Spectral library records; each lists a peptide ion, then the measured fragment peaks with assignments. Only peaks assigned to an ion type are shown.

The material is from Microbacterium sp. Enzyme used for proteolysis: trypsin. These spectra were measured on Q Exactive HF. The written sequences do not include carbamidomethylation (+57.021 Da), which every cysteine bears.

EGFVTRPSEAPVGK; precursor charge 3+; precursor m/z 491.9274
102.055  49 "a1"
120.081  1000 "imm. F"
129.103  214 "y1-H2O"
130.086  49 "y1-NH3"
147.113  124 "y1"
159.076  28 "a2"
169.061  126 "b2-H2O"
169.134  28 "internal-PV-CO"
186.124  53 "y2-H2O"
187.071  47 "b2"
187.108  28 "y2-NH3"
197.129  31 "internal-PV"
201.124  47 "internal-VT"
204.135  354 "y2"
254.151  42 "internal-PVG"
400.256  135 "y4"
471.291  37 "y5"
521.290  56 "y10^2"
784.420  56 "y8"
Confidence in the match: secure